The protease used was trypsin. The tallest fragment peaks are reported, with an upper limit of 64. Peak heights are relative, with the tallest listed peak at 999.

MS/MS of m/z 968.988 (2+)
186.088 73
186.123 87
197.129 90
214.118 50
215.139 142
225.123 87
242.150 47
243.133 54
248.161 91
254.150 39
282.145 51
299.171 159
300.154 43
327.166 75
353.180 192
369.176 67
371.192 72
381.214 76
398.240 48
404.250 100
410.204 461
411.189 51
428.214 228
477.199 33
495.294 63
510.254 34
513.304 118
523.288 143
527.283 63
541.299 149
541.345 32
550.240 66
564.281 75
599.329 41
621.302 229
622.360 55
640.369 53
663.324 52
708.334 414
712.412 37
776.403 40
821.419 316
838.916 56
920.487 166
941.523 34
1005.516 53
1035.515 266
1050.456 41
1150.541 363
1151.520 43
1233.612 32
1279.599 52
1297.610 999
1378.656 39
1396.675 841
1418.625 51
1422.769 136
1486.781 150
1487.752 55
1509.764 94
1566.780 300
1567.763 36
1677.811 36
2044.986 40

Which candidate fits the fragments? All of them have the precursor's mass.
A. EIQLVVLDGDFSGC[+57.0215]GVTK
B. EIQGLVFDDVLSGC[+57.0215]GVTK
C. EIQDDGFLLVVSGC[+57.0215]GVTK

EIQGLVFDDVLSGC[+57.0215]GVTK, listed as B. Count the b and y ions that match: 8 for A, 18 for B and 9 for C.

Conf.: almost certain
Explained peaks:
int. QG 186.088
a(2)+ 215.139
b(2)-H2O+ 225.123
int. IQ 242.150
b(2)+ 243.133
y(2)+ 248.161
int. IQG 299.171
b(3)-H2O+ 353.180
b(3)+ 371.192
int. QGLV 398.240
y(4)+ 404.250
b(4)-H2O+ 410.204
b(4)-NH3+ 411.189
b(4)+ 428.214
int. VFDD 477.199
a(5)+ 513.304
b(5)-H2O+ 523.288
b(5)+ 541.299
y(5)+ 564.281
y(6)+ 621.302
b(6)-H2O+ 622.360
b(6)+ 640.369
y(7)+ 708.334
y(8)+ 821.419
y(16)-H2O++ 838.916
y(9)+ 920.487
y(10)+ 1035.515
y(11)+ 1150.541
y(12)-H2O+ 1279.599
y(12)+ 1297.610
y(13)-H2O+ 1378.656
y(13)+ 1396.675
y(14)+ 1509.764
y(15)+ 1566.780
y(16)-NH3+ 1677.811